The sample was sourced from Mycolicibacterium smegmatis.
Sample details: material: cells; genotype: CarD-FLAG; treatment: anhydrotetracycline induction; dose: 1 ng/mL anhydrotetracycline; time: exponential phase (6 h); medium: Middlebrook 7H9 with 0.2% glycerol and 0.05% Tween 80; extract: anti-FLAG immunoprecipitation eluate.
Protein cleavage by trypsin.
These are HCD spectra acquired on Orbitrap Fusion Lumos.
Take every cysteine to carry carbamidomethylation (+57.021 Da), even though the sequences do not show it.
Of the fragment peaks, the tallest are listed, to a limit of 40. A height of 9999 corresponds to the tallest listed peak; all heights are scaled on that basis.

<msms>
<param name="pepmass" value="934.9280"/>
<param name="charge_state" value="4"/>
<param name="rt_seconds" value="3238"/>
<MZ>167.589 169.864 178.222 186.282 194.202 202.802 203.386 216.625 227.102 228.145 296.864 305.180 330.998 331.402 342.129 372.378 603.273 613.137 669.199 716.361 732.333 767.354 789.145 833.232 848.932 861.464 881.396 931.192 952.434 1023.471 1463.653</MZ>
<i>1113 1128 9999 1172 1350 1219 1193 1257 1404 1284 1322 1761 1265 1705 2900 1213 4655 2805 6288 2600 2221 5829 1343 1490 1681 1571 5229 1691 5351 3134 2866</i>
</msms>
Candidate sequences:
* TSDWIIDM(ox)GPEGGAGGGTVVAQGTPEDVAANPDSYTGK: 0.60
* other: 0.40
Precursor neutral mass: 3735.683 Da
Explained peaks: internal PE (227.102); y3 (305.180); internal PED (342.129); b5 (603.273); b6 (716.361); y14^2 (732.333); y7 (767.354); y8 (881.396); y9 (952.434); y10 (1023.471); y14 (1463.653)